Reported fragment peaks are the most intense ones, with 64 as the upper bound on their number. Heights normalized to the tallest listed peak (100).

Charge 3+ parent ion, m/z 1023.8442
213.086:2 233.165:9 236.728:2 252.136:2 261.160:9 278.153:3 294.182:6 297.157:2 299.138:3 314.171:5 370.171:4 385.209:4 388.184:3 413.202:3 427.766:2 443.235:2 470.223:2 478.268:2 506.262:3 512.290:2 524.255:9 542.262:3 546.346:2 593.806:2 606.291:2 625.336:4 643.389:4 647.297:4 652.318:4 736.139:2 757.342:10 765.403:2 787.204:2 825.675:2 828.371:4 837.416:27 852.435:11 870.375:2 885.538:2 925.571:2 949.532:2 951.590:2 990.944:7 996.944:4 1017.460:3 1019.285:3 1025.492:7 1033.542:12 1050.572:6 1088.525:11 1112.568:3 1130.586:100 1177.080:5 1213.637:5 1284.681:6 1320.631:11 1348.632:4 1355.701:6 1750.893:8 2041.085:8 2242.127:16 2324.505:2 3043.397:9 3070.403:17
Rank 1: LFAPTLSQDDPYLSIYDPPVPDFTVMK (90%)
Chemical formula: C144H213N29O43S; Calculated monoisotopic mass: 3068.5093 Da; Cleavages seen: 10 of 26; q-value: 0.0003; Taxon: Rattus norvegicus; Measured neutral mass: 3068.511 Da
Annotation: y10 1130.586 | y7 837.416 | y9 1033.542 | y15-H2O++ 852.435 | b10 1088.525 | a2 233.165 | b2 261.160 | internal-PPV 294.182 | y5 625.336 | b12 1348.632 | b6 643.389 | internal-PPVPD 506.262 | y2 278.153 | y10-H2O 1112.568 | b5-H2O 512.290 | y4 478.268 | internal-DP 213.086

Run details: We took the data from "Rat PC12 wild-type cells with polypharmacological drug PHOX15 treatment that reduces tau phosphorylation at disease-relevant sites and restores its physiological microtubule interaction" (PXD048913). In terms of species, the sample is from Rattus norvegicus. Proteolysis was carried out with trypsin. Instrument for these spectra: Q Exactive.